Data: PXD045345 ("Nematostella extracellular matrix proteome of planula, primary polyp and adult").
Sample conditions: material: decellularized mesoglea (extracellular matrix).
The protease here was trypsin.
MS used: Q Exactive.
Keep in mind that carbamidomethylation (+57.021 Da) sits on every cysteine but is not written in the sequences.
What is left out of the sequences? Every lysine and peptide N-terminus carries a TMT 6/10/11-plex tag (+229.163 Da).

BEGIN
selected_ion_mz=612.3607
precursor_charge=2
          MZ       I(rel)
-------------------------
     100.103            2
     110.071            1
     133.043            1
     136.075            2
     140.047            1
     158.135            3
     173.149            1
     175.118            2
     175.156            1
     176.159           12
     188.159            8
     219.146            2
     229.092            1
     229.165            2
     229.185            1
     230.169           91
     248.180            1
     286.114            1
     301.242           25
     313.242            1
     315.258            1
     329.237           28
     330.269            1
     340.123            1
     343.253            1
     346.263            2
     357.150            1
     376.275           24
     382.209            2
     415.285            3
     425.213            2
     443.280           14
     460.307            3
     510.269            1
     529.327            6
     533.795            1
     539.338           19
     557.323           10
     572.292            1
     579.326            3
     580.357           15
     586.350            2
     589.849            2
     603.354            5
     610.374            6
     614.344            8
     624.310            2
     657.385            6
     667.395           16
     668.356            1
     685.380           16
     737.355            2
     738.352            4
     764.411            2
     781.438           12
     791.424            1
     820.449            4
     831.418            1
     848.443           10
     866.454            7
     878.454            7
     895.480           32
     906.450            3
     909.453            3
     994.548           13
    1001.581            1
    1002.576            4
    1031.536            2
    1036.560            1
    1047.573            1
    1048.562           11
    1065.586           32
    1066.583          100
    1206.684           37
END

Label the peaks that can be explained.
y1 376.275, y2 539.338, y3 610.374, y4 667.395, y5 781.438, y6 895.480, b1 329.237, b2 443.280, b3 557.323, b4 614.344, b5 685.380, b6 848.443, y5-NH3 764.411, y6-NH3 878.454, b5-NH3 668.356, b6-NH3 831.418, a1 301.242, a2 415.285, a3 529.327, a4 586.350, a5 657.385, a6 820.449, precursor-H2O^2 603.354, internal NNG 286.114, internal NNGA 357.150, immonium Y 136.075, whole tag 230.169

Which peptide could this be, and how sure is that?
- VNNGAYK (0.99)